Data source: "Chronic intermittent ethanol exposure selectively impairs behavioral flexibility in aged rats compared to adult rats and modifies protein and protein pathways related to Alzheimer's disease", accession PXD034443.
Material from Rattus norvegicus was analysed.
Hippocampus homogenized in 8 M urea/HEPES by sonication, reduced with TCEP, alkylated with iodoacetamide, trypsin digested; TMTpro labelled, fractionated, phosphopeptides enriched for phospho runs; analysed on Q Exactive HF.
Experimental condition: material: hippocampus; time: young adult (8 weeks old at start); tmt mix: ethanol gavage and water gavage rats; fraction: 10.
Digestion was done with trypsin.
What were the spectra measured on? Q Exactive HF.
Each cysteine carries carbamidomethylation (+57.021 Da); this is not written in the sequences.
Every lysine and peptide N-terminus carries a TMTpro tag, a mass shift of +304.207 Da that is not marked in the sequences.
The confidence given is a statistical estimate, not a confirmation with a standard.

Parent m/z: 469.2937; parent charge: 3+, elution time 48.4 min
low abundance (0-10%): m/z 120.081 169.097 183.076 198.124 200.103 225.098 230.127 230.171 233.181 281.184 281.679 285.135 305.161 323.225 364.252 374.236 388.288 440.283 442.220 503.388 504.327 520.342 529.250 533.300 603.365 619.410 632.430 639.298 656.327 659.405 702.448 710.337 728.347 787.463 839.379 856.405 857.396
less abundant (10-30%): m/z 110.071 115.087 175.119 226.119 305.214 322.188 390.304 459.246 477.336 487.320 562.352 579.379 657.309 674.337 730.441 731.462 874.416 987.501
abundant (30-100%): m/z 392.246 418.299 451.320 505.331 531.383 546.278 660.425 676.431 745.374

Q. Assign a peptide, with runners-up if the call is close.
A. SLPQPQK
Probability correct: 0.98

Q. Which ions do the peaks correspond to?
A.
ion	m/z
y1+	451.320
y2+	579.379
y3+	676.431
b1+	392.246
b2+	505.331
b4+	730.441
y2-NH3+	562.352
y2-NH3++	281.679
y3-NH3+	659.405
y4-NH3+	787.463
b2-H2O+	487.320
a1+	364.252
a2+	477.336
a4+	702.448
tag ion	305.214
Probable co-eluting peptide: LLEAQSHFR (3+), giving y1+ 175.119, y2+ 322.188, y3+ 459.246, b2+ 531.383, y4+ 546.278, b3+ 660.425, y5+ 674.337, b4+ 731.462, y6+ 745.374, y7+ 874.416, y8+ 987.501